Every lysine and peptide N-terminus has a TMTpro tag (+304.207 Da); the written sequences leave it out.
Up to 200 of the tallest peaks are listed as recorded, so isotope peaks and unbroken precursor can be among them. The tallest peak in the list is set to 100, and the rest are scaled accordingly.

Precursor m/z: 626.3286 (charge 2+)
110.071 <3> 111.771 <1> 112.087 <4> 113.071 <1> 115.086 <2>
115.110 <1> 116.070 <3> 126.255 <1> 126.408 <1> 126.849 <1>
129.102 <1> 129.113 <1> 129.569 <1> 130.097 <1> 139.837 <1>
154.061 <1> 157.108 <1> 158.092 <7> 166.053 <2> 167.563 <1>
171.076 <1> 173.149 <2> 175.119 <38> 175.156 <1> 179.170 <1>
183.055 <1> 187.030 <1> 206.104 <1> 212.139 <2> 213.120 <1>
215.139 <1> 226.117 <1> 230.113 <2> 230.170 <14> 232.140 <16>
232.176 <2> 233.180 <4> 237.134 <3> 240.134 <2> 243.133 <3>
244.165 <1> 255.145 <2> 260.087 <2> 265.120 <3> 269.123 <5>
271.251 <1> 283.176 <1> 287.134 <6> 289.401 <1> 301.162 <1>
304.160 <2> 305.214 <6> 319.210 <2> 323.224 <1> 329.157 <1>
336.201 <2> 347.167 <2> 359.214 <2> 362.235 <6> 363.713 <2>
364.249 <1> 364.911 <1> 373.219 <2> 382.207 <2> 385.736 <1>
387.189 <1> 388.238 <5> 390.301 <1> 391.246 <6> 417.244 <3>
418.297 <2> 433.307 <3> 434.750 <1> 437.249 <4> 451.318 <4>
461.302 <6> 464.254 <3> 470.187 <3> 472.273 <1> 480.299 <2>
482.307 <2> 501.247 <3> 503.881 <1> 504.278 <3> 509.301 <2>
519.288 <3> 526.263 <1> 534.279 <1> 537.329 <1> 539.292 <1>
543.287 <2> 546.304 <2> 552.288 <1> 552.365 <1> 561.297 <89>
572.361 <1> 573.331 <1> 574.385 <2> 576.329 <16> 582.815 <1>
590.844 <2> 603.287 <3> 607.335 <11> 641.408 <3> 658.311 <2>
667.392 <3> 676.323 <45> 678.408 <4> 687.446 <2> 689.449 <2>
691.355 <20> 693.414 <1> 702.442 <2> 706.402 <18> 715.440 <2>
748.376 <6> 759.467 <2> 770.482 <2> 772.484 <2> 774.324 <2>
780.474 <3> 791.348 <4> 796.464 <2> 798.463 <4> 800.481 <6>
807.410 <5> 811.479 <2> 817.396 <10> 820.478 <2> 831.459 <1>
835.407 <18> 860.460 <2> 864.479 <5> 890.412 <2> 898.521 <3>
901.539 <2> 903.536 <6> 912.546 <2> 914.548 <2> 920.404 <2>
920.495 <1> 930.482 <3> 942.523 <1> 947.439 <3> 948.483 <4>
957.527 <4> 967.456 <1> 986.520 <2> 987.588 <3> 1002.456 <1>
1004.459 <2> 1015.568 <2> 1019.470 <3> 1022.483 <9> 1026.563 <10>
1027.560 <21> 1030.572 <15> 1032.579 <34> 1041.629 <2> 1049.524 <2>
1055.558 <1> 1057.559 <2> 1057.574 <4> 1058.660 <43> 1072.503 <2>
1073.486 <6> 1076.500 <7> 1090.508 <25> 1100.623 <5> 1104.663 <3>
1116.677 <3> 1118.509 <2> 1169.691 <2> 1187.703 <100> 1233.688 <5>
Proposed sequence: GVDDGSLER (confidence 0.99)
Mods: only the fixed ones
Chemical formula: C45[13C]7H87N13[15N]2O20
Theoretical neutral mass: 1250.6427 Da
Intensity explained: 35%
Bonds covered: 8 of 8
From protein: DENN domain-containing protein 5B (Dennd5b, A2RSQ0)
Protein's organism: Mus musculus
Precursor neutral mass: 1250.643 Da
Peak labels: {"175.12": "y1", "304.16": "y2", "417.24": "y3", "504.28": "y4", "561.30": "y5", "676.32": "y6", "791.35": "y7", "890.41": "y8", "362.24": "b1", "461.30": "b2", "576.33": "b3", "691.36": "b4", "748.38": "b5", "835.41": "b6", "948.48": "b7", "157.11": "y1-H2O", "158.09": "y1-NH3", "287.13": "y2-NH3", "543.29": "y5-H2O", "658.31": "y6-H2O", "774.32": "y7-NH3", "817.40": "b6-H2O", "930.48": "b7-H2O", "433.31": "a2", "807.41": "a6", "920.50": "a7", "260.09": "int. DGS", "387.19": "int. GSLE", "112.09": "imm. R-NH3", "129.11": "imm. R", "305.21": "tag ion"}

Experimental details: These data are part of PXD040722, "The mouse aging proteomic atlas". The sample was taken from Mus musculus. Sample conditions: strain: C57BL/6J; genotype: wild type; mixed in run: ages 6, 15, 24 and 30 months. Enzyme used for proteolysis: trypsin. Note that the instrument was Orbitrap Fusion Lumos.